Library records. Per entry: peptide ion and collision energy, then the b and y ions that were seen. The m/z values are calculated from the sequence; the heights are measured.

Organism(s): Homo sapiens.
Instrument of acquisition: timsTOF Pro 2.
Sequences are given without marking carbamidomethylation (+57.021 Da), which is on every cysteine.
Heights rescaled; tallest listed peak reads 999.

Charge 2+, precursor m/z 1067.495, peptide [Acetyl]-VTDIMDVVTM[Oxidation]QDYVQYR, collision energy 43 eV
243.134   340 b2
358.161   999 b3
471.245   873 b4
915.449   388 b8
1663.745   204 y13

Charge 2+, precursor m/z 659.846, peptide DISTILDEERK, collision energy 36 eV
229.118   481 b2
303.214   463 y2
316.150   335 b3
417.198   299 b4
432.257   481 y3
530.282   329 b5
561.299   378 y4
676.326   493 y5
758.393   134 b7
789.410   999 y6
887.436   177 b8
902.494   292 y7
1003.542   299 y8
1090.574   774 y9

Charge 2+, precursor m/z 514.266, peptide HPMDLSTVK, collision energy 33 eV
347.229   999 y3
434.261   93 y4
547.345   434 y5
594.270   666 b5
782.350   511 b7
890.465   70 y8

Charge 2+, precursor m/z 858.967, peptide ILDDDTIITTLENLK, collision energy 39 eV
227.175   999 b2
342.202   328 b3
374.240   310 y3
457.229   430 b4
503.282   504 y4
572.256   860 b5
616.366   574 y5
673.304   763 b6
717.414   458 y6
786.388   546 b7
818.462   546 y7
899.472   412 b8
931.546   958 y8
1000.520   208 b9
1044.630   652 y9
1101.567   305 b10
1145.678   236 y10
1214.651   264 b11
1260.705   116 y11
1343.694   42 b12
1375.731   185 y12
1490.758   120 y13

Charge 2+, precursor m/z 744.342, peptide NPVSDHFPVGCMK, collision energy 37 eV
278.153   290 y2
311.171   615 b3
495.205   767 y4
513.230   420 b5
594.274   174 y5
650.289   999 b6
691.327   594 y6
797.358   304 b7
838.395   355 y7
894.410   239 b8
975.454   485 y8
993.479   456 b9
1177.513   398 y10
1210.531   297 b11

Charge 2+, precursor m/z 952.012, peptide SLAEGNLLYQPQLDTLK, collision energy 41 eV
361.245   140 y3
401.203   254 b4
458.225   264 b5
476.271   104 y4
572.267   539 b6
589.356   466 y5
685.352   492 b7
717.414   160 y6
798.436   243 b8
814.467   999 y7
942.525   399 y8
961.499   264 b9
1089.557   52 b10
1105.589   683 y9
1218.673   280 y10
1314.669   202 b12
1331.757   98 y11
1427.753   150 b13
1445.800   171 y12
1502.821   47 y13
1631.864   414 y14

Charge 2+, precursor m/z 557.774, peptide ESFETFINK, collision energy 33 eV
261.156   488 y2
374.240   931 y3
521.308   340 y4
622.356   999 y5
751.398   307 y6
898.467   579 y7
985.499   272 y8

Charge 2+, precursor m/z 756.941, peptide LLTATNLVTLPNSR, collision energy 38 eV
376.194   434 y3
399.260   481 b4
473.247   980 y4
500.308   264 b5
586.331   999 y5
614.351   716 b6
687.378   471 y6
727.435   763 b7
786.447   519 y7
826.503   735 b8
899.531   895 y8
927.551   368 b9
1013.574   490 y9
1114.621   707 y10
1185.659   650 y11
1286.706   264 y12

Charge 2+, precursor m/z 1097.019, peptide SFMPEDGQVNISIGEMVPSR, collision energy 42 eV
359.204   749 y3
589.313   999 y5
775.377   999 y7
888.461   708 y8
892.351   999 b8
975.493   389 y9
991.419   916 b9
1202.620   583 y11
1301.688   472 y12
1305.578   153 b12
1486.768   278 y14